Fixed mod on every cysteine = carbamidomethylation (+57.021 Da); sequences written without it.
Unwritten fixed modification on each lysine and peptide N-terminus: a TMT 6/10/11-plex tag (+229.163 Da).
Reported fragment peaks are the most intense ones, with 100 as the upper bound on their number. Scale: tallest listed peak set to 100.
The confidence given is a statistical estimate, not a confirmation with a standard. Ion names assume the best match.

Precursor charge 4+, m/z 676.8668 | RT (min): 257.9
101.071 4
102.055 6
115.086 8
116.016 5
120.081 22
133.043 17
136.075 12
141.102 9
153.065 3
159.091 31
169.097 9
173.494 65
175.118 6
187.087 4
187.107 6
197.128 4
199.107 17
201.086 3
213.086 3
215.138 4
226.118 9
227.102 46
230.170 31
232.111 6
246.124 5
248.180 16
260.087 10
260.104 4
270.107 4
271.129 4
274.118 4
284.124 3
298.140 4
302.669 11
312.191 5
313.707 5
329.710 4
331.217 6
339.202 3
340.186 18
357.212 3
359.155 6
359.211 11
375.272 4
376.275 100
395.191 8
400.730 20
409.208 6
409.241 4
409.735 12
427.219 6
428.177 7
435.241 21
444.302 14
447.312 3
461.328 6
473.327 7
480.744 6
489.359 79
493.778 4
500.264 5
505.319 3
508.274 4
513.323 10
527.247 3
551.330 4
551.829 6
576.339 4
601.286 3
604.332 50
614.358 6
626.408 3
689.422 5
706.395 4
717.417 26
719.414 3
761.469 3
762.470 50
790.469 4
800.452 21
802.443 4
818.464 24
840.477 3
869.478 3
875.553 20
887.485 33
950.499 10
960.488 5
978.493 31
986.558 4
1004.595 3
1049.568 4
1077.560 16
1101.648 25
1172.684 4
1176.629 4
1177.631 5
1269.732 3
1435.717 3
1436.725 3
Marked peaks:
| m/z | ion |
|---|---|
| 376.275 | y1 |
| 489.359 | y2 |
| 604.332 | b3 |
| 762.470 | y4 |
| 227.102 | internal PE |
| 159.091 | immonium W |
| 978.493 | b6 |
| 230.170 | intact tag |
| 717.417 | b4 |
| 1101.648 | y7 |
| 818.464 | b5 |
| 800.452 | b5-18 |
| 875.553 | y5 |
| 340.186 | internal PEI |
| 133.043 | immonium C(cam) |
| 199.107 | internal PE-28 |
| 1077.560 | b7 |
| 444.302 | b2 |
| 260.087 | internal SGD |
| 950.499 | a6 |
| 169.097 | internal PA |
| 141.102 | internal PA-28 |
| 395.191 | internal PAPE |
| 187.107 | internal VS |
| 359.155 | internal VSGD |
| 331.217 | b1 |
| 232.111 | internal CV-28 |
| 102.055 | immonium E |
| 427.219 | internal PEIS |
| 1177.631 | b8 M+1 |
| 246.124 | internal SW-28 |
| 960.488 | b6-18 |
| 689.422 | a4 |
| 274.118 | internal SW |
| 1049.568 | a7 |
| 270.107 | internal GDP |
| 1176.629 | b8 |
| 329.710 | y3-17^2 |
| 215.138 | internal LT |
| 197.128 | internal LT-18 |
| 576.339 | a3 |
| 508.274 | internal PAPEI |
| 298.140 | internal APE |
| 790.469 | a5 |
| 260.104 | internal CV |
| 551.330 | y7^2 |
| 1172.684 | y8 |
| 1269.732 | y9 |
| 213.086 | internal DP |
| 1436.725 | b11 M+1 |
| 284.124 | internal DPA |
| 1435.717 | b11 |
| 1004.595 | y6 |
Likeliest peptide: TLCLTCVVSGDPAPEISWLK
Chance of being right: 99%
Molecular formula: C115[13C]8H200N26[15N]2O35S2; Calculated monoisotopic mass: 2703.4381 Da; Explained intensity: 67%; Bonds covered: 16 of 19; Observed mass: 2703.438 Da; Order taken from the database: S9-D11, S17-W18

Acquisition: The sample derives from Sus scrofa domesticus. The sample: strain: Large White; material: myocardial tissue. Enzyme: trypsin. Measured on Orbitrap Fusion (HCD).